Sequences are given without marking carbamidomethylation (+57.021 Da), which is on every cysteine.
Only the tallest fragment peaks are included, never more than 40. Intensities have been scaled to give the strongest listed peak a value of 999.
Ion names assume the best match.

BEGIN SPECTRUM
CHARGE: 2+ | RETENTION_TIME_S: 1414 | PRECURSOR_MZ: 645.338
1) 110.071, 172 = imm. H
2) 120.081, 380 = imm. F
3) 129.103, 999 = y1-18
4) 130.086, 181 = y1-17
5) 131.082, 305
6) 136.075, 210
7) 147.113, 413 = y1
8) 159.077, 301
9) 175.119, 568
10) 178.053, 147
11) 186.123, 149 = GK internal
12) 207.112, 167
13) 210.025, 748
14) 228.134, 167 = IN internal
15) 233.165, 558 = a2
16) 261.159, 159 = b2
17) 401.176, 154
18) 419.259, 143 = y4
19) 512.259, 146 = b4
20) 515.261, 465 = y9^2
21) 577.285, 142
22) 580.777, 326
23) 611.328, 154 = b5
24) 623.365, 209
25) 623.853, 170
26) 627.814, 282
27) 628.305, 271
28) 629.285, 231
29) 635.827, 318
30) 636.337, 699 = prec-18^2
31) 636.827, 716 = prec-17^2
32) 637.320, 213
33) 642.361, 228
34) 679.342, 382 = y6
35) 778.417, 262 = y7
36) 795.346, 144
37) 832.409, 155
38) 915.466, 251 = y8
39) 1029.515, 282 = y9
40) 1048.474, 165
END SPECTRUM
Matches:
* FINHVMESGKK, 99%
Bond coverage: 6 of 10

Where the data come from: The peptides come from proteins digested with trypsin. Tandem mass spectra were obtained on Q Exactive HF-X by means of HCD fragmentation.